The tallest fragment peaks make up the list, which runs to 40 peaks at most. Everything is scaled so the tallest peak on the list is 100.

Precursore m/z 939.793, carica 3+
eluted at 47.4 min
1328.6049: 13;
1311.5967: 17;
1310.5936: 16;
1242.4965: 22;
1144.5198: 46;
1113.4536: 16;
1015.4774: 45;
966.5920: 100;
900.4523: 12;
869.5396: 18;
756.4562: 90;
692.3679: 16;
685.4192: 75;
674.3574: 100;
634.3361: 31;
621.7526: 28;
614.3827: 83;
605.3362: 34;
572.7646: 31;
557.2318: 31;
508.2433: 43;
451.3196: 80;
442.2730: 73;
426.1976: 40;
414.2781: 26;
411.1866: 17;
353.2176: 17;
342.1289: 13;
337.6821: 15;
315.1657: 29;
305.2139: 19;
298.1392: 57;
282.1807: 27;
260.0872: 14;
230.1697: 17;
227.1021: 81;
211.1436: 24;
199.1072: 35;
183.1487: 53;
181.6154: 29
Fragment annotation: 451.3196 = y1 | 614.3827 = y2 | 685.4192 = y3 | 756.4562 = y4 | 869.5396 = y5 | 966.5920 = y6 | 442.2730 = b1 | 605.3362 = b2 | 1113.4536 = b6 | 557.2318 = b6^2 | 1242.4965 = b7 | 621.7526 = b7^2 | 674.3574 = b3-98 | 337.6821 = b3-98^2 | 900.4523 = b5-98 | 1015.4774 = b6-98 | 508.2433 = b6-98^2 | 1144.5198 = b7-98 | 572.7646 = b7-98^2 | 1328.6049 = b9-98 | 414.2781 = a1 | 183.1487 = PI-28 internal | 199.1072 = PE-28 internal | 211.1436 = PI internal | 227.1021 = PE internal | 282.1807 = PIA internal | 298.1392 = PEA internal | 342.1289 = PED internal | 353.2176 = PIAA internal | 411.1866 = EPSP internal | 426.1976 = PEAQ internal | 305.2139 = cleaved tag
Suggested sequence: (tmtpro)-HYS(ph)PEDEPSPEAQPIAAYK(tmtpro) (secure)
Modifications: a TMTpro tag on the N-terminus, phosphorylation on S3 and a TMTpro tag on K19; Calculated monoisotopic mass: 2816.3555 Da; Share of listed intensity explained: 89%; Residues the ladder does not order: S3-D6, P8-Q13

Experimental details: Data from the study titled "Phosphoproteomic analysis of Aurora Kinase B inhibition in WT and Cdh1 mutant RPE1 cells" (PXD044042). Source organism: Homo sapiens. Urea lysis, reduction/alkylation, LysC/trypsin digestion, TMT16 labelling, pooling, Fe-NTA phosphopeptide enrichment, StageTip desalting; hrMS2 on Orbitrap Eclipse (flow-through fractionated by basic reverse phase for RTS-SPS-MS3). The sample: strain: RPE1; material: cells; tmt mix: wild type and Cdh1 mutant, barasertib and untreated. Digested with trypsin. Measured on Orbitrap Eclipse (HCD).